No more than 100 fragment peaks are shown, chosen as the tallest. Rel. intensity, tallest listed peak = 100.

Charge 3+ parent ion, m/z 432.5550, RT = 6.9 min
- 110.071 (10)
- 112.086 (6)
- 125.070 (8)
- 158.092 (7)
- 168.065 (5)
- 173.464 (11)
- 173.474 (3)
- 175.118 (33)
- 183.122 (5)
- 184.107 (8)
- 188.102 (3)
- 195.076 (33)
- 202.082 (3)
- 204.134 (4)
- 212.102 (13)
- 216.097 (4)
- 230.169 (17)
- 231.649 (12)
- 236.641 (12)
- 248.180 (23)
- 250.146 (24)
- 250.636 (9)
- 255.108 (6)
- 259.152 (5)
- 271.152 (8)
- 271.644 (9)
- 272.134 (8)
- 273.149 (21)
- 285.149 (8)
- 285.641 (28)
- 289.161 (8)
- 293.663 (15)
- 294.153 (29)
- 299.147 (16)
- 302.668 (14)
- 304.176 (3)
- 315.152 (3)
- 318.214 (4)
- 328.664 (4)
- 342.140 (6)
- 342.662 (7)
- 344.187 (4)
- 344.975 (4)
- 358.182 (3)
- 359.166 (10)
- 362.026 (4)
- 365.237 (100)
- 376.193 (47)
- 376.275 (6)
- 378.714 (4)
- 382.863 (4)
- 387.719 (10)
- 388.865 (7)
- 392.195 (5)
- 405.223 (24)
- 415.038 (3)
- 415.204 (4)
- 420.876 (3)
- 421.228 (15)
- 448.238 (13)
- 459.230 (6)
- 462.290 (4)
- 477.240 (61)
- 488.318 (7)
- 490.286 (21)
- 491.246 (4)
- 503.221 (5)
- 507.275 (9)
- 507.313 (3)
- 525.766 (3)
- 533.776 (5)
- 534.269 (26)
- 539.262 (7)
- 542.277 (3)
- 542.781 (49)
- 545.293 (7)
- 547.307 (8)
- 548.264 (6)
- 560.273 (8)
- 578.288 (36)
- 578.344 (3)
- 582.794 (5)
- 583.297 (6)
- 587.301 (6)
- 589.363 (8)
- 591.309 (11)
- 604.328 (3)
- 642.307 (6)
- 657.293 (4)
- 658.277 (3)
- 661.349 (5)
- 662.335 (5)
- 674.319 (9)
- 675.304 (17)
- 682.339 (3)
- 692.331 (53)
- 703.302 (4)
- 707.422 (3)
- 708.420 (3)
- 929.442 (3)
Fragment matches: {"immonium R-NH3": 112.086, "y1-NH3": 158.092, "y1": 175.118, "tag ion": 230.169, "y2-H2O": 271.152, "y2-NH3": 272.134, "y2": 289.161, "y3-H2O": 358.182, "y3-NH3": 359.166, "y3": 376.193, "y4-H2O": 459.230, "y4": 477.240, "y5-H2O": 560.273, "y5": 578.288, "b3-NH3": 587.301, "b3": 604.328, "y6-H2O": 674.319, "y6-NH3": 675.304, "y6": 692.331}
Candidate sequences: {"[TMT6plex]-NPYNTTSNR": 0.99}
Elemental formula: C51[13C]4H87N16[15N]O19; Matched intensity: 30%; Species: Chaetomium thermophilum; Order taken from the database: N1-Y3

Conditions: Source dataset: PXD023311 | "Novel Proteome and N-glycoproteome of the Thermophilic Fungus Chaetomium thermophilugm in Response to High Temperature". The sample analysed here came from Thermochaetoides thermophila. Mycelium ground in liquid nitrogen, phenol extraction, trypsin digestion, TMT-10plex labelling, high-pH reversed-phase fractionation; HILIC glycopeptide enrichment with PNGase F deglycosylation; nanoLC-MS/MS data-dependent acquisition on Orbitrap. Experimental condition: strain: CGMCC 3.17990; material: mycelium; medium: CCM medium; time: 3 days growth; temperature: 30, 50 and 55 °C mixed in one TMT set; fraction: 16. The sample was digested using trypsin. Acquisition: HCD on Q Exactive Plus.